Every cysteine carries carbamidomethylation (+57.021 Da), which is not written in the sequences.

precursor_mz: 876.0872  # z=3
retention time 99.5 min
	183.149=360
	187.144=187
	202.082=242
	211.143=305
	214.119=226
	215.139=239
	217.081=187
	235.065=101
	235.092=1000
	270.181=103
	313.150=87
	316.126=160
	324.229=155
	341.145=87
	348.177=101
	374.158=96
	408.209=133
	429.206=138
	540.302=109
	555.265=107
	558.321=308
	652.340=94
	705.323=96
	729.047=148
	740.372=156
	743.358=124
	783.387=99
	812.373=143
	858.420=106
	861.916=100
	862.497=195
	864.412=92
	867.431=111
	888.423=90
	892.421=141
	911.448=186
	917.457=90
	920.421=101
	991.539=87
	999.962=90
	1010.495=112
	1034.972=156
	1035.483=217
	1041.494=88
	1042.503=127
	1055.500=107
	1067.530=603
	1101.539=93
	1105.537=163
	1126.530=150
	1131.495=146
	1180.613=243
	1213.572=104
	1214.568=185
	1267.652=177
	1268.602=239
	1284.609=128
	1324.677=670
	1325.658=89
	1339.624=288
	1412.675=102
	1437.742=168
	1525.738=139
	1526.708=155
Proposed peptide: VNPSQTHNNLYAWGQETGAPILTD
Est. probability: 90%
Other contenders: none
Modified residues: none
Elemental formula: C115H172N32O39
Precursor error: -2.3 ppm
Matched intensity: 31%
Cleavages seen: 9 of 23
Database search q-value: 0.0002
Source protein: Protein transport protein SEC23 (Sec23b, A0A3L7HE66)
Species: Cricetulus griseus
Precursor neutral mass: 2625.240 Da
Termini: one end was not made by the enzyme
Residues the ladder does not order: V1-N2, P3-L10, G14-E16, T17-A19, P20-I21, T23-D24
Fragment matches:
m/z 214.119: b2
m/z 217.081: y2-18
m/z 235.092: y2
m/z 313.150: PSQ internal
m/z 324.229: PIL internal
m/z 348.177: y3
m/z 540.302: y5-18
m/z 558.321: y5
m/z 920.421: b16^2
m/z 1034.972: b19^2
m/z 1042.503: y19-17^2
m/z 1101.539: y11
m/z 1105.537: b10
m/z 1268.602: b11
m/z 1339.624: b12
m/z 1525.738: b13

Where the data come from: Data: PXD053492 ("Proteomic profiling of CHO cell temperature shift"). Taxon: Cricetulus griseus. Experimental condition: strain: CHO-K1 (monoclonal antibody producing); material: cells; medium: SFM-II; treatment: 37 °C (no shift). Protein digestion was performed with trypsin. The fragmentation method was HCD, and the measurements were made on Orbitrap Eclipse.